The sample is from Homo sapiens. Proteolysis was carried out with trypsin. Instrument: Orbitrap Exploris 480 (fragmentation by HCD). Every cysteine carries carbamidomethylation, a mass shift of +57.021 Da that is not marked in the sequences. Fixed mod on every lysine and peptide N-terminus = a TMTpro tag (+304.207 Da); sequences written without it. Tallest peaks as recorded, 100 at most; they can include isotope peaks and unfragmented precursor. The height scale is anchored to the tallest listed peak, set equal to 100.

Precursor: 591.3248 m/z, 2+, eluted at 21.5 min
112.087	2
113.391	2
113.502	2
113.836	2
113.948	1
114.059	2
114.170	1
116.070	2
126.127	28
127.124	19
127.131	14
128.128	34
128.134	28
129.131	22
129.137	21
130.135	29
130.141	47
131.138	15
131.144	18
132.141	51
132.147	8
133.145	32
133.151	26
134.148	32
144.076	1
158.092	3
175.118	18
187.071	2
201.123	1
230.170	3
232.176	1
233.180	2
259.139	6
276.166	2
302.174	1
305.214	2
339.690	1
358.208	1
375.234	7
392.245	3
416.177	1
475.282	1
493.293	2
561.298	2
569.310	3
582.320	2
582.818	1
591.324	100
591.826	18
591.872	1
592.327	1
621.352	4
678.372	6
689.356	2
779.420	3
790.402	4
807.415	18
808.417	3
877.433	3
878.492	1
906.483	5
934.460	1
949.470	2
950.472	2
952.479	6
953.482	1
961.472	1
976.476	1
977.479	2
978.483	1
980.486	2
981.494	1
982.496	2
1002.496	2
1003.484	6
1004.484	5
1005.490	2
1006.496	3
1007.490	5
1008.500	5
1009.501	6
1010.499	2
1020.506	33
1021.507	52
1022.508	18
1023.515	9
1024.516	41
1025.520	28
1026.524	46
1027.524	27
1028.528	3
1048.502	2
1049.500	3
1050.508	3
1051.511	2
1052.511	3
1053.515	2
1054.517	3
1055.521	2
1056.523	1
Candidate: STQGEVTR
Chance of being right: 99%
Mods: only the fixed ones
Chemical formula: C42[13C]7H85N13[15N]2O18
Calculated mass: 1180.6373 Da
Precursor error: -1.9 ppm
Intensity explained: 64%
Bonds covered: 7 of 7
Source protein: Intercellular adhesion molecule 1 (ICAM1, P05362)
Observed mass: 1180.635 Da
Residues the ladder does not order: none
Explained peaks: parent 2+ (591.324); tag reporter (132.141); tag reporter (130.141); tag reporter (128.128); tag reporter (134.148); tag reporter (133.145); tag reporter (130.135); tag reporter (128.134); tag reporter (126.127); tag reporter (133.151); tag reporter (129.131); tag reporter (129.137); tag reporter (127.124); tag reporter (131.144); b(5) (807.415); parent 2+ 13C (591.826); y(1) (175.118); tag reporter (131.138); tag reporter (127.131); tag reporter (132.147); y(3) (375.234); b(4) (678.372); y(2)-NH3 (259.139); b(6) (906.483); y(7) (790.402); b(3) (621.352); y(1)-NH3 (158.092); b(1) (392.245); a(5) (779.420); b(5) 13C (808.417); y(5) (561.298); y(2) (276.166); y(6) (689.356); b(2) (493.293); cleaved tag (305.214); parent-H2O 2+ (582.320); Imm-R-NH3 (112.087); y(3)-NH3 (358.208); b(2)-H2O (475.282); parent-H2O 2+ 13C (582.818); TQGE internal (416.177); a(6) (878.492); parent 2+ 13C2 (592.327)